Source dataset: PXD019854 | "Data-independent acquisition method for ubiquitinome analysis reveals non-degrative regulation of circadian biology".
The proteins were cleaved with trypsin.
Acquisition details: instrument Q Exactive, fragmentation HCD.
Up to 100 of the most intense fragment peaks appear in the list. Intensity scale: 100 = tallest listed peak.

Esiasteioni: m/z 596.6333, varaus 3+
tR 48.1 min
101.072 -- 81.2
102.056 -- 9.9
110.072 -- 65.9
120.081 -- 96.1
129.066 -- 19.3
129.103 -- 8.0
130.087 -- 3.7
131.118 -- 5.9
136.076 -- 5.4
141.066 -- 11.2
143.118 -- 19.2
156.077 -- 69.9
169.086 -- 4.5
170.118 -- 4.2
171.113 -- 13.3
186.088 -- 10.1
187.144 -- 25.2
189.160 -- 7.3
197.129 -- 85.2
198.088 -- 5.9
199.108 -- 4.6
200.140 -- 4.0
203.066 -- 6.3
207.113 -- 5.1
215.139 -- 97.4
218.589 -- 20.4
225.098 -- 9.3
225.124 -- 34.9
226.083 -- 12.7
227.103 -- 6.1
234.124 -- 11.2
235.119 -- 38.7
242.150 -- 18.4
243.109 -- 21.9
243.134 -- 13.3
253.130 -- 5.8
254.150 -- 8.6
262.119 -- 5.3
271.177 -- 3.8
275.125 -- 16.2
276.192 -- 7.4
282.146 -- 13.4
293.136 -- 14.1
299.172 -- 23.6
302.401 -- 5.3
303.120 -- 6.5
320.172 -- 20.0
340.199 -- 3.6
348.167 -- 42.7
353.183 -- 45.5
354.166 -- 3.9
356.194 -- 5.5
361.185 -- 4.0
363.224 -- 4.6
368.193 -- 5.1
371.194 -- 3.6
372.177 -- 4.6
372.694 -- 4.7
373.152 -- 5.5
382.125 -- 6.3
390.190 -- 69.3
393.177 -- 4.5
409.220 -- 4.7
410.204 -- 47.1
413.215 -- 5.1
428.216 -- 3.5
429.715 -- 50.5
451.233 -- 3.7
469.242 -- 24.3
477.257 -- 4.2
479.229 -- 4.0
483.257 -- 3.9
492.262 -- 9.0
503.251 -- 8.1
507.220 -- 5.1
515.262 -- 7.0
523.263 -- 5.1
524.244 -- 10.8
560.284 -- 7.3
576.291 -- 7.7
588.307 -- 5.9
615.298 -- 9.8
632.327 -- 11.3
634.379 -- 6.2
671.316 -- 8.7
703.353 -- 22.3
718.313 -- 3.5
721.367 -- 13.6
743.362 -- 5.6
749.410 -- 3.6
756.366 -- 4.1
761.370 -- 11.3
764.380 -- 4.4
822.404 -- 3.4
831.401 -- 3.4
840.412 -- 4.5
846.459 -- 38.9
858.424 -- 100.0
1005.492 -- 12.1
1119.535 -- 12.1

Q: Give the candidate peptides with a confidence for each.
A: ELQGLQNFPEK(gg)PHH (high)

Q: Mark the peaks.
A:
101.072 → Q immonium
102.056 → a1
110.072 → H immonium
120.081 → F immonium
143.118 → internal GL-CO
156.077 → y1
171.113 → internal GL
186.088 → internal QG
199.108 → internal PE-CO
215.139 → a2
225.124 → b2-H2O
227.103 → internal PE
234.124 → internal NF-CO
235.119 → internal PH
242.150 → internal LQ
243.109 → internal QN
243.134 → b2
262.119 → internal NF
275.125 → y2-H2O
293.136 → y2
299.172 → internal LQG
340.199 → internal K(gg)P
353.183 → b3-H2O
354.166 → b3-NH3
356.194 → internal LQN
371.194 → b3
372.177 → y3-H2O
390.190 → y3
410.204 → b4-H2O
413.215 → internal GLQN
428.216 → b4
429.715 → y6++
451.233 → internal PEK(gg)-H2O
469.242 → internal PEK(gg)
477.257 → internal K(gg)PH
503.251 → y7++
615.298 → y4-NH3
632.327 → y4
703.353 → internal PEK(gg)PH
743.362 → y5-H2O
761.370 → y5
764.380 → y12-H2O++
840.412 → y6-H2O
858.424 → y6
1005.492 → y7
1119.535 → y8

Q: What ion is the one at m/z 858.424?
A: What appears at m/z 858.424 is y6, namely the last 6 residues (PEKPHH), charge 1+.

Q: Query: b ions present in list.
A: b2, b3 and b4.